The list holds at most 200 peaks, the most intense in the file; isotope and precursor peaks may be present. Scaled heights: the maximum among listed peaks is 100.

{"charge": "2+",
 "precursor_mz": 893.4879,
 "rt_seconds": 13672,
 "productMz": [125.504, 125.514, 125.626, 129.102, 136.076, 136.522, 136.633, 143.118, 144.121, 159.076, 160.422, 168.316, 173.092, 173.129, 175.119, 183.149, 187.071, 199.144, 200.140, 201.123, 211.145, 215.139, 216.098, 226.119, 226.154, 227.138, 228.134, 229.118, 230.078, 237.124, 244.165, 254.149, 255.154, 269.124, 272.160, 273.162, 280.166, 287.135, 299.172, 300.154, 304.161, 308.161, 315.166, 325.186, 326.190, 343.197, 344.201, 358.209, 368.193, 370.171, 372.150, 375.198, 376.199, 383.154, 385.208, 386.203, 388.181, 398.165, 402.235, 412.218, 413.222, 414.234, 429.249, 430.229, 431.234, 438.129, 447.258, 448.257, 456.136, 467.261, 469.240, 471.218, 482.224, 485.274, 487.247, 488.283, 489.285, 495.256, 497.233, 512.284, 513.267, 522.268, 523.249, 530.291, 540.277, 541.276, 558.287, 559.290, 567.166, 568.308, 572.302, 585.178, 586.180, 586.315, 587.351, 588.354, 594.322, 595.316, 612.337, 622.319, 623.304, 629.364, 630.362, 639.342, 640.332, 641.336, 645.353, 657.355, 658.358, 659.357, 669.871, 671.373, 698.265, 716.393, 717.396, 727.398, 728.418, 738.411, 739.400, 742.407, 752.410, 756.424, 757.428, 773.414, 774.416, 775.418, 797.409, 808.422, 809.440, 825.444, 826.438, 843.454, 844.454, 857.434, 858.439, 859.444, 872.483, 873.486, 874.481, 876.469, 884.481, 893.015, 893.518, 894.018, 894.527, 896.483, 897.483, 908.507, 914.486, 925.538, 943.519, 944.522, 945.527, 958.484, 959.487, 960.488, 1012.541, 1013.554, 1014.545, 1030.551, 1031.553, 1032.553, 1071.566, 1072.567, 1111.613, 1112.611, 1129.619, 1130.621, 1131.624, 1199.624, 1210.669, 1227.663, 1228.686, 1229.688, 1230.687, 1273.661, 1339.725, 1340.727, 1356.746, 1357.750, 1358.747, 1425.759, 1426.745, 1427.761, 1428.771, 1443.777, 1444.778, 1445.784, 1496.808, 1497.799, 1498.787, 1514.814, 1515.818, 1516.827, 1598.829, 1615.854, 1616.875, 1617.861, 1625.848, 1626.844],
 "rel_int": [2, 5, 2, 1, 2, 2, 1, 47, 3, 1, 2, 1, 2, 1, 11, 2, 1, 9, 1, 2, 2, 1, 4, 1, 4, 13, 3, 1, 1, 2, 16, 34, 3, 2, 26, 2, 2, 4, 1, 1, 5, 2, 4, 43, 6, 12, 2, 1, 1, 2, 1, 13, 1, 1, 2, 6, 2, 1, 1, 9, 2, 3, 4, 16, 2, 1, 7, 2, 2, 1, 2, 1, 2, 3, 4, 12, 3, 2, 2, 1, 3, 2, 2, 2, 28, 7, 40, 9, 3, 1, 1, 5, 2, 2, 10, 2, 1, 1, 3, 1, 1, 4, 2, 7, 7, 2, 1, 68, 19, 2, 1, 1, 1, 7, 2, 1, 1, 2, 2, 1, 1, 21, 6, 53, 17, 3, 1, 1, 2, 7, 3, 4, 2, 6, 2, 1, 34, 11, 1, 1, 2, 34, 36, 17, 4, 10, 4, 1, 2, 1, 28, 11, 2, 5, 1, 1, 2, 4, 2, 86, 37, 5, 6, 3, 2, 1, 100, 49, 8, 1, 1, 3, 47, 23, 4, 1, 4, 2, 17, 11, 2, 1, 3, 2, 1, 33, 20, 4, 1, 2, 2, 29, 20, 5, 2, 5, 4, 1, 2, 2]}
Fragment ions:
1129.619 → y11
1030.551 → y10
657.355 → b6
773.414 → y7
1130.621 → y11 13C
1228.686 → y12
143.118 → a1
325.186 → b3-H2O
558.287 → b5
1031.553 → y10 13C
254.149 → b2-H2O
872.483 → y8
1443.777 → y14
1514.814 → y15
943.519 → y9
540.277 → b5-H2O
272.160 → b2
1229.688 → y12 13C
756.424 → b7
1444.778 → y14 13C
1515.818 → y15 13C
658.358 → b6 13C
1356.746 → y13
774.416 → y7 13C
430.229 → b4
244.165 → a2
375.198 → y3
488.283 → y4
343.197 → b3
1357.750 → y13 13C
175.119 → y1
873.486 → y8 13C
944.522 → y9 13C
896.483 → b9-H2O
587.351 → y5
412.218 → b4-H2O
559.290 → b5 13C
199.144 → int VV
1131.624 → y11 13C2
825.444 → b8-H2O
640.332 → b6-NH3
716.393 → y6
541.276 → b5-H2O 13C
639.342 → b6-H2O
386.203 → int ASQV
757.428 → b7 13C
326.190 → b3-H2O 13C
304.161 → y2
1516.827 → y15 13C2
1032.553 → y10 13C2
1615.854 → y16
843.454 → b8
1445.784 → y14 13C2
629.364 → a6
287.135 → y2-NH3
1013.554 → b10
216.098 → int SQ
315.166 → int SQV
1339.725 → y13-NH3
897.483 → b9-H2O 13C
1230.687 → y12 13C2
775.418 → y7 13C2
228.134 → int QV
255.154 → b2-H2O 13C
144.121 → a1 13C
489.285 → y4 13C
414.234 → int SQVV
1426.745 → y14-NH3
1497.799 → y15-NH3
588.354 → y5 13C
273.162 → b2 13C
431.234 → b4 13C
738.411 → b7-H2O
1111.613 → y11-H2O
914.486 → b9
344.201 → b3 13C
1340.727 → y13-NH3 13C
844.454 → b8 13C
388.181 → int TASQ
717.396 → y6 13C
1012.541 → y10-H2O
173.092 → int TA
884.481 → precursor-H2O²⁺
630.362 → a6 13C
945.527 → y9 13C2
1358.747 → y13 13C2
659.357 → b6 13C2
739.400 → b7-NH3
201.123 → int EV-CO
413.222 → b4-H2O 13C
641.336 → b6-NH3 13C
1598.829 → y16-NH3
385.208 → int VGEV
530.291 → a5
1112.611 → y11-H2O 13C
669.871 → y13-H2O²⁺
1496.808 → y15-H2O
1425.759 → y14-H2O
376.199 → y3 13C
200.140 → int QV-CO
159.076 → int AS
1199.624 → b12
1210.669 → y12-H2O
402.235 → a4
229.118 → int EV
187.071 → int GE
Best candidate: (cam)-LTASQVVSAVGEVLAER
Confidence: 0.60
Next best: another sequence or form (0.40)
Measured neutral mass: 1784.961 Da

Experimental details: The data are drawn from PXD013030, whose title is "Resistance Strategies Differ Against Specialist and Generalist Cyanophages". Sample details: organism: Synechococcus; treatment: cyanophage infection. Enzyme used for proteolysis: trypsin. The measurements used Q Exactive as the mass spectrometer and HCD for fragmentation.